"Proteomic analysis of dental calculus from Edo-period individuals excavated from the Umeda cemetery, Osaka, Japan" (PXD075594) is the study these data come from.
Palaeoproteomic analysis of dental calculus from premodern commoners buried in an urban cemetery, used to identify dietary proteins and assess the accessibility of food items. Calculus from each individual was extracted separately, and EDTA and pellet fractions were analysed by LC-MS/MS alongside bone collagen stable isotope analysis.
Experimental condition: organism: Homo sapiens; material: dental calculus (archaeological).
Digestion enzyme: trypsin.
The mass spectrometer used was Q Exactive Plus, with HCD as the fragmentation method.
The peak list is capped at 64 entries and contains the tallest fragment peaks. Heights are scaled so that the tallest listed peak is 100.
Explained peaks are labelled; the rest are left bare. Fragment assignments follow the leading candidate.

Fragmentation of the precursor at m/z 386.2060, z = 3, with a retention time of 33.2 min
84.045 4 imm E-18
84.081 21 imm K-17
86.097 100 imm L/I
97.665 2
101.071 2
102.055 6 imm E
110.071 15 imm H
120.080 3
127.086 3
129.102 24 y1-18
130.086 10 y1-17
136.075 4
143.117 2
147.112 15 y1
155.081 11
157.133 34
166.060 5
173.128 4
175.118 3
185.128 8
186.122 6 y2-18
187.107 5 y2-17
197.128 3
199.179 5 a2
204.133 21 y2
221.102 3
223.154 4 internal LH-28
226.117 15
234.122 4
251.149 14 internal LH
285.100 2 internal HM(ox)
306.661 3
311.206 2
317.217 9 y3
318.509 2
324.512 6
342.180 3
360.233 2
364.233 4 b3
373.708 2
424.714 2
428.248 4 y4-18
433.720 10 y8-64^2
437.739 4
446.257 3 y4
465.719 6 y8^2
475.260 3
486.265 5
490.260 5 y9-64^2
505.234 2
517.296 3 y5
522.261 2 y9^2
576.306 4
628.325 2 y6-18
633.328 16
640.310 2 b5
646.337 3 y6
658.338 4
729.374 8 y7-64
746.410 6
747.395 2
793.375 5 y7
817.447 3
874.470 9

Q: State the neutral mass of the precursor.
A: Computed: 1155.596 Da. Method: (m/z − 1.00728) × 3.

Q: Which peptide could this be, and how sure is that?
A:
1. LLHM(ox)EAELGK, probability 99%

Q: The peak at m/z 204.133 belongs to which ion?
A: Ion y2 is the peak at m/z 204.133: the last 2 residues (GK), charge 1+.

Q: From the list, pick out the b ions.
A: b3 and b5.

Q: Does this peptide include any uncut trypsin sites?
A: No missed cleavages.

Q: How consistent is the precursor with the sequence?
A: The theoretical m/z is 386.2059, which gives an error of +0.3 ppm.